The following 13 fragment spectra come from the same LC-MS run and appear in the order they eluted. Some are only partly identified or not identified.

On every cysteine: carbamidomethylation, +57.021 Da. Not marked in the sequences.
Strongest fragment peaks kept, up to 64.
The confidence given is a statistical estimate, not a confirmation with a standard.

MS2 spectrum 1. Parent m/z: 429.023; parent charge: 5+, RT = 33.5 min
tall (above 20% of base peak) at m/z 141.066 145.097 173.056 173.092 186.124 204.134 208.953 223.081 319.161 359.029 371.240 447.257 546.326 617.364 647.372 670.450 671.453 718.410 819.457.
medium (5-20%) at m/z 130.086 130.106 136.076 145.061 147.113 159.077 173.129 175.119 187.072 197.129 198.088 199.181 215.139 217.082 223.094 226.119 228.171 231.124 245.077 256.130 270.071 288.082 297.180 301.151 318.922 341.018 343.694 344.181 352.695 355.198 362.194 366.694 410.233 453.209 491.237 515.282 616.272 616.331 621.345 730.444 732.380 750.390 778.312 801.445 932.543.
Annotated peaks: 147.113 = y1 +K, 204.134 = y2 +G, 319.161 = y3 +D, 447.257 = y4 +K, 546.326 = y5 +V, 647.372 = y6 +T, 718.410 = y7 +A, 819.457 = y8 +T, 410.233 = y8^2, 932.543 = y9 +I, 173.092 = b2 +TA, 130.086 = y1-NH3, 186.124 = y2-H2O, 301.151 = y3-H2O, 801.445 = y8-H2O, 145.097 = a2, 288.082 = int. DGD
Proposed peptide: TADGDEGGKHQLITATVKDGK (prob. 99%)
Matched intensity: 43%
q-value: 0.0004

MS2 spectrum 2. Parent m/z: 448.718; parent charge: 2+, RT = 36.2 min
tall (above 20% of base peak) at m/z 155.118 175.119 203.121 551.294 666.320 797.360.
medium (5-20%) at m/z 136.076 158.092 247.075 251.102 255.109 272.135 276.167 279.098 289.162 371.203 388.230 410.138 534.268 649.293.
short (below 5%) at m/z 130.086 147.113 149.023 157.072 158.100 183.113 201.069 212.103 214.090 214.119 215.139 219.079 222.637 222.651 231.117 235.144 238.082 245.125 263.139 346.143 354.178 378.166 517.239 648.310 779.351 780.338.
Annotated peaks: 175.119 = y1 +R, 289.162 = y2 +N, 388.230 = y3 +V, 551.294 = y4 +Y, 666.320 = y5 +D, 797.360 = y6 +M, 231.117 = b2 +VM, 346.143 = b3 +D, 158.092 = y1-NH3, 272.135 = y2-NH3, 371.203 = y3-NH3, 534.268 = y4-NH3, 648.310 = y5-H2O, 649.293 = y5-NH3, 779.351 = y6-H2O, 780.338 = y6-NH3, 203.121 = a2, 214.119 = int. VN, 219.079 = int. MD-CO, 235.144 = int. YV-CO, 247.075 = int. MD, 251.102 = int. DY-CO, 263.139 = int. YV, 279.098 = int. DY, 378.166 = int. DYV, 410.138 = int. MDY, 136.076 = immonium Y
Proposed peptide: VMDYVNR (prob. 99%)
Matched intensity: 76%
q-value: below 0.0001

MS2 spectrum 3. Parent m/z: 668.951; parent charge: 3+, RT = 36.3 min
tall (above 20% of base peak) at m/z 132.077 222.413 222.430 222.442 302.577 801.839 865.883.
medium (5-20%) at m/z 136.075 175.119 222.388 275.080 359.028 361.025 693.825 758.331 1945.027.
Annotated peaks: 693.825 = y10^2, 758.331 = y11^2 +E, 865.883 = y13^2 +SQ, 275.080 = b2 +NC, 136.075 = immonium Y
Proposed peptide: NCSQEERDEFERYDK (prob. 60%)

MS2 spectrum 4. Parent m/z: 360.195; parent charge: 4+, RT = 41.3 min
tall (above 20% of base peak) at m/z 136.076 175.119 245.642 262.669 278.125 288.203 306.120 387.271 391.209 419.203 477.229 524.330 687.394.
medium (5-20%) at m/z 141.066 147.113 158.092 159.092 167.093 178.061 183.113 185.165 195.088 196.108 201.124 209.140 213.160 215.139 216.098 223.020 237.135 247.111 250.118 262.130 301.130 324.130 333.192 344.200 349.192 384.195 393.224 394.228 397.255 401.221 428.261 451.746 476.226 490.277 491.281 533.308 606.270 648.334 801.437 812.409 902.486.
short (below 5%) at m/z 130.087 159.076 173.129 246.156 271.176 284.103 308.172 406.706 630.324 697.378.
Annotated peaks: 175.119 = y1 +R, 288.203 = y2 +I, 387.271 = y3 +V, 524.330 = y4 +H, 262.669 = y4^2, 687.394 = y5 +Y, 344.200 = y5^2, 801.437 = y6 +N, 401.221 = y6^2, 902.486 = y7 +T, 451.746 = y7^2, 324.130 = b3 +EGH, 384.195 = b10^3, 158.092 = y1-NH3, 271.176 = y2-NH3, 306.120 = b3-H2O, 419.203 = b4-H2O, 159.076 = a2, 167.093 = int. GH-CO, 173.129 = int. VT-CO, 183.113 = int. VT-H2O, 185.165 = int. IV-CO, 195.088 = int. GH, 201.124 = int. VT, 209.140 = int. HV-CO, 213.160 = int. IV, 216.098 = int. TN, 237.135 = int. HV, 301.130 = int. YH, 308.172 = int. GHI, 136.076 = immonium Y
Proposed peptide: EGHIVTNYHVIR (prob. 99%)
Matched intensity: 59%
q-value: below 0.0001

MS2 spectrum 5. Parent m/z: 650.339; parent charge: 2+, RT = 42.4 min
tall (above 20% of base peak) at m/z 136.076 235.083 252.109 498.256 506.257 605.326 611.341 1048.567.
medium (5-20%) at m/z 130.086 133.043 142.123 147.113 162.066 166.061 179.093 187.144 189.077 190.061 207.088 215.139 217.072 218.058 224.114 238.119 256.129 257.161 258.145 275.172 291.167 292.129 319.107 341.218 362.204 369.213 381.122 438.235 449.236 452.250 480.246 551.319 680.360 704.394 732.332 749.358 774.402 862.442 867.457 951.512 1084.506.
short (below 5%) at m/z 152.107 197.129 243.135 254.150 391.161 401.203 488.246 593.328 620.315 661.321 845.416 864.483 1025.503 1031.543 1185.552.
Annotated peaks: 147.113 = y1 +K, 275.172 = y2 +Q, 438.235 = y3 +Y, 551.319 = y4 +I, 680.360 = y5 +E, 864.483 = y7 +AL, 951.512 = y8 +S, 1048.567 = y9 +P, 252.109 = b2 +NH, 620.315 = b6, 749.358 = b7 +E, 862.442 = b8 +I, 1025.503 = b9 +Y, 130.086 = y1-NH3, 257.161 = y2-H2O, 258.145 = y2-NH3, 1031.543 = y9-NH3, 235.083 = b2-NH3, 732.332 = b7-NH3, 845.416 = b8-NH3, 224.114 = a2, 238.119 = int. PSA-H2O, 243.135 = int. LE, 256.129 = int. PSA, 292.129 = int. YQ, 369.213 = int. PSAL, 401.203 = int. SALE, 498.256 = int. PSALE, 611.341 = int. PSALEI, 136.076 = immonium Y
Proposed peptide: NHPSALEIYQK (prob. 99%)
Matched intensity: 64%
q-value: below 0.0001
Probable co-eluting peptide: LTGCYVVGSAGSK, 2+, precursor 649.82. Ions: 215.139 = b2, 291.167 = y3, 362.204 = y4, 449.236 = y5, 506.257 = y6, 605.326 = y7, 704.394 = y8, 867.457 = y9, 1084.506 = y11, 1185.552 = y12

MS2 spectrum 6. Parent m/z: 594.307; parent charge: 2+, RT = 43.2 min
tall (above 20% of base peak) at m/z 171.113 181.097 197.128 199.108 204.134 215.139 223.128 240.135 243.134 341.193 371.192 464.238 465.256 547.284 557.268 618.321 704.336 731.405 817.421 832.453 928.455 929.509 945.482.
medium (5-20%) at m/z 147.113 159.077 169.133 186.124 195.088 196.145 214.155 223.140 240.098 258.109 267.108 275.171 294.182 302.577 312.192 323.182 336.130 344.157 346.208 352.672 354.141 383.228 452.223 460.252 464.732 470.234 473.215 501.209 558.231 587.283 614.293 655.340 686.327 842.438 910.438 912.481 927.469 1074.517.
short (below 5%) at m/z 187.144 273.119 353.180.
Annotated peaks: 147.113 = y1 +K, 204.134 = y2 +G, 341.193 = y3 +H, 470.234 = y4 +E, 557.268 = y5 +S, 704.336 = y6 +F, 352.672 = y6^2, 817.421 = y7 +I, 945.482 = y8 +Q, 1074.517 = y9 +E, 243.134 = b2 +LE, 371.192 = b3 +Q, 186.124 = y2-H2O, 323.182 = y3-H2O, 452.223 = y4-H2O, 686.327 = y6-H2O, 344.157 = y6-NH3^2, 927.469 = y8-H2O, 928.455 = y8-NH3, 464.238 = y8-H2O^2, 464.732 = y8-NH3^2, 353.180 = b3-H2O, 215.139 = a2, 195.088 = int. HG, 240.098 = int. EQ-H2O, 258.109 = int. EQ, 267.108 = int. EH, 336.130 = int. SEH-H2O, 354.141 = int. SEH, 501.209 = int. FSEH
Proposed peptide: LEQIFSEHGK (prob. 99%)
Matched intensity: 49%
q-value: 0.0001

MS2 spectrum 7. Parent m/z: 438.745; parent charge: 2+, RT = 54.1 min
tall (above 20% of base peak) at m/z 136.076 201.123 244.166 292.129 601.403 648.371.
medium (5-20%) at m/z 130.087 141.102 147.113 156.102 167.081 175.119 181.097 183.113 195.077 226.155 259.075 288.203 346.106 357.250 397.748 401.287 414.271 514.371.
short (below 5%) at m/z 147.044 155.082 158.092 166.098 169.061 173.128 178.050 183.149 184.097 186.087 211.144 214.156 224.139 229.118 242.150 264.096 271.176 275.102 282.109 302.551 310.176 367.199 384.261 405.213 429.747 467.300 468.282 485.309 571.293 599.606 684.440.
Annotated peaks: 147.113 = y1 +K, 244.166 = y2 +P, 357.250 = y3 +I, 485.309 = y4 +Q, 648.371 = y5 +Y, 229.118 = b2 +DI, 130.087 = y1-NH3, 226.155 = y2-H2O, 467.300 = y4-H2O, 468.282 = y4-NH3, 201.123 = a2, 183.149 = int. IP-CO, 211.144 = int. IP, 214.156 = int. QI-CO, 242.150 = int. QI, 292.129 = int. YQ, 405.213 = int. IYQ, 136.076 = immonium Y
Proposed peptide: DIYQIPK (prob. 98%)
Matched intensity: 64%
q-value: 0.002

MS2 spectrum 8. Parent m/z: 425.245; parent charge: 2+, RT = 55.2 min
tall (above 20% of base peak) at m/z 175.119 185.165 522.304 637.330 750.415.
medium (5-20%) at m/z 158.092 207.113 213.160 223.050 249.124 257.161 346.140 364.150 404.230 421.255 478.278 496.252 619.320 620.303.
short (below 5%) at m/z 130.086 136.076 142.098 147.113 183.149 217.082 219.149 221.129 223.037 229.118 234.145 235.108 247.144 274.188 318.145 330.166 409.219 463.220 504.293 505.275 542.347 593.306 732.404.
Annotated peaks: 175.119 = y1 +R, 274.188 = y2 +V, 421.255 = y3 +F, 522.304 = y4 +T, 637.330 = y5 +D, 750.415 = y6 +L, 213.160 = b2 +VL, 158.092 = y1-NH3, 257.161 = y2-NH3, 404.230 = y3-NH3, 504.293 = y4-H2O, 505.275 = y4-NH3, 619.320 = y5-H2O, 620.303 = y5-NH3, 732.404 = y6-H2O, 185.165 = a2, 217.082 = int. DT, 219.149 = int. FV-CO, 221.129 = int. TF-CO, 229.118 = int. LD, 247.144 = int. FV, 249.124 = int. TF, 330.166 = int. LDT, 346.140 = int. DTF-H2O, 364.150 = int. DTF, 463.220 = int. DTFV
Proposed peptide: VLDTFVR (prob. 99%)
Matched intensity: 88%
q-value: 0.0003

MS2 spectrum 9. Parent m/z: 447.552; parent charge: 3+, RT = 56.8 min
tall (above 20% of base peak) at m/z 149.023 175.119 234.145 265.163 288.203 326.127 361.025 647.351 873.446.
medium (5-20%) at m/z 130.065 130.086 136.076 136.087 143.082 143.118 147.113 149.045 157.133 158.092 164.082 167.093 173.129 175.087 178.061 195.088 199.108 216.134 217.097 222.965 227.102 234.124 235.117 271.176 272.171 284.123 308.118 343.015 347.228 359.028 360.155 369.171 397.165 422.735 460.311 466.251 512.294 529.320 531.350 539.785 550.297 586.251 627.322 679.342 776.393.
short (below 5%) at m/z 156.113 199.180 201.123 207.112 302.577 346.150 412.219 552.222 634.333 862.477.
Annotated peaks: 175.119 = y1 +R, 288.203 = y2 +L, 550.297 = y4 +FD, 647.351 = y5 +P, 776.393 = y6 +E, 873.446 = y7 +P, 143.082 = b2 +AA, 158.092 = y1-NH3, 271.176 = y2-NH3, 326.127 = int. MGH, 360.155 = int. PFD, 397.165 = int. AMGH, 586.251 = int. PEPFD
Proposed peptide: AAMGHPEPFDLR (prob. 99%)
Matched intensity: 42%
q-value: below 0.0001

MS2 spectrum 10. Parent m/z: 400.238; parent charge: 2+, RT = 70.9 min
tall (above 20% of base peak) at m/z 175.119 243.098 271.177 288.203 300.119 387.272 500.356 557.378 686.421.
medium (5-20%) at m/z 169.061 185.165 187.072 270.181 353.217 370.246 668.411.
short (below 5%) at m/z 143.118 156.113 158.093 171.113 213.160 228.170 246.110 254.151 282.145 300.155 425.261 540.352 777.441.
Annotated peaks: 175.119 = y1 +R, 288.203 = y2 +L, 387.272 = y3 +V, 500.356 = y4 +L, 557.378 = y5 +G, 686.421 = y6 +E, 243.098 = b2 +(ac)-AE, 300.119 = b3 +G, 158.093 = y1-NH3, 271.177 = y2-NH3, 370.246 = y3-NH3, 540.352 = y5-NH3, 668.411 = y6-H2O, 143.118 = int. GL-CO, 169.061 = int. EG-H2O, 171.113 = int. GL, 185.165 = int. LV-CO, 187.072 = int. EG, 213.160 = int. LV, 270.181 = int. GLV, 282.145 = int. EGL-H2O, 300.155 = int. EGL
Proposed peptide: (ac)-AEGLVLR (prob. 99%)
Matched intensity: 95%
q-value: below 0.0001

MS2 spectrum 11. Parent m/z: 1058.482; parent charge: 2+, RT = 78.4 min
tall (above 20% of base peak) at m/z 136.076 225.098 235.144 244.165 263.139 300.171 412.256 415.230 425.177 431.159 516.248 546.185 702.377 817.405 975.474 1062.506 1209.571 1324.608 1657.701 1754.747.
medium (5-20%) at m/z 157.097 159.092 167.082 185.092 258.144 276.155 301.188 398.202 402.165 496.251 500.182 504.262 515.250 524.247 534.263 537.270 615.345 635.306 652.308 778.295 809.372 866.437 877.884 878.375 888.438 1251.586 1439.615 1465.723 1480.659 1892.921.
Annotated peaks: 244.165 = y2 +PK, 301.188 = y3 +G, 415.230 = y4 +N, 615.345 = y6 +SI, 702.377 = y7 +S, 817.405 = y8 +D, 888.438 = y9 +A, 975.474 = y10 +S, 1062.506 = y11 +S, 1209.571 = y12 +F, 1324.608 = y13 +D, 1439.615 = y14 +D, 1657.701 = y16 +SM, 1754.747 = y17 +P, 877.884 = y17^2, 263.139 = b2 +YV, 398.202 = y4-NH3, 235.144 = a2, 157.097 = int. PS-CO, 167.082 = int. PS-H2O, 185.092 = int. PS, 431.159 = int. PSMD, 546.185 = int. PSMDD, 136.076 = immonium Y
Proposed peptide: YVVPSMDDFSSADSSINGPK (prob. 99%)
Matched intensity: 66%
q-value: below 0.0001

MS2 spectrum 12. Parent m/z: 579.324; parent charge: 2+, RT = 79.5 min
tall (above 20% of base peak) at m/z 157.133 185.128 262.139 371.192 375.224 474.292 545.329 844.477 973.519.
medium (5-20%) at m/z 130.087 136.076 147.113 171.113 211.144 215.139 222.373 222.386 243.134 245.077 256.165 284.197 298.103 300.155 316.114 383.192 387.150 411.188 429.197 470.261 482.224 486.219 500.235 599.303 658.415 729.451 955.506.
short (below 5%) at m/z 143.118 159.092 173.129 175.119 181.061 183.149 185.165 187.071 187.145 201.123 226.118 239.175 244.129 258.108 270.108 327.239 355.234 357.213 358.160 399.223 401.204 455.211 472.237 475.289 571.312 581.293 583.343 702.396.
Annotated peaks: 147.113 = y1 +K, 262.139 = y2 +D, 375.224 = y3 +L, 474.292 = y4 +V, 545.329 = y5 +A, 658.415 = y6 +I, 729.451 = y7 +A, 844.477 = y8 +D, 973.519 = y9 +E, 185.128 = b2 +AL, 429.197 = b4 +ED, 500.235 = b5 +A, 130.087 = y1-NH3, 244.129 = y2-H2O, 357.213 = y3-H2O, 955.506 = y9-H2O, 411.188 = b4-H2O, 482.224 = b5-H2O, 157.133 = a2, 401.204 = a4, 472.237 = a5, 143.118 = int. AV-CO, 171.113 = int. AV, 187.071 = int. DA, 215.139 = int. LE-CO, 243.134 = int. LE, 245.077 = int. ED, 256.165 = int. AIA, 284.197 = int. IAV, 298.103 = int. EDA-H2O, 300.155 = int. DAI, 316.114 = int. EDA, 355.234 = int. AIAV, 358.160 = int. LED, 371.192 = int. DAIA, 399.223 = int. AVLD
Proposed peptide: ALEDAIAVLDK (prob. 99%)
Matched intensity: 81%
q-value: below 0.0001

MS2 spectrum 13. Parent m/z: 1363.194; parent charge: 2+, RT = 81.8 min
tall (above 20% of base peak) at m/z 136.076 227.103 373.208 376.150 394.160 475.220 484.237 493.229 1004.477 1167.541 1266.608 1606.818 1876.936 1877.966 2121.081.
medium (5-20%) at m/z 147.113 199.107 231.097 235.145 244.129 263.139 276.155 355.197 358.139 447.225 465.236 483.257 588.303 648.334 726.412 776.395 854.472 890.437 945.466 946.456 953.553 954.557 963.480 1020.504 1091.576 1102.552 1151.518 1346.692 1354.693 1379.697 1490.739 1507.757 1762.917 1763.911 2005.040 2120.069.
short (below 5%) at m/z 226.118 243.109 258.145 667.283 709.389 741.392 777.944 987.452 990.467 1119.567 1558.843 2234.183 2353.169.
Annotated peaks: 147.113 = y1 +K, 276.155 = y2 +E, 373.208 = y3 +P, 648.334 = y5 +FQ, 776.395 = y6 +Q, 890.437 = y7 +N, 1004.477 = y8 +N, 1167.541 = y9 +Y, 1266.608 = y10 +V, 1379.697 = y11 +L, 1507.757 = y12 +Q, 1606.818 = y13 +V, 1762.917 = y15 +GV, 1876.936 = y16 +N, 2005.040 = y17 +K, 2120.069 = y18 +D, 231.097 = b2 +ET, 394.160 = b3 +Y, 493.229 = b4 +V, 963.480 = b8, 1020.504 = b9 +G, 1119.567 = b10 +V, 1346.692 = b12 +VQ, 1558.843 = b14 +LV, 2353.169 = b20, 258.145 = y2-H2O, 355.197 = y3-H2O, 483.257 = y4-H2O, 484.237 = y4-NH3, 987.452 = y8-NH3, 1490.739 = y12-NH3, 376.150 = b3-H2O, 475.220 = b4-H2O, 588.303 = b5-H2O, 945.466 = b8-H2O, 946.456 = b8-NH3, 1102.552 = b10-NH3, 465.236 = a4, 1091.576 = a10, 1354.693 = p-NH3^2, 199.107 = int. PE-CO, 226.118 = int. QP, 227.103 = int. PE, 235.145 = int. YV-CO, 243.109 = int. NQ, 244.129 = int. DK, 263.139 = int. YV, 136.076 = immonium Y, 1763.911 = y15 iso1, 2121.081 = y18 iso1
Proposed peptide: ETYVIDKNGVVQLVYNNQFQPEK (prob. 99%)
Matched intensity: 88%
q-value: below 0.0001

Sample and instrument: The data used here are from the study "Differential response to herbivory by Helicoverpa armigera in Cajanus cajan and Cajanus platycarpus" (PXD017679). Sampled organism(s): Cajanus cajan. The protein sample was treated with trypsin for digestion. Analysis was carried out on Q Exactive HF.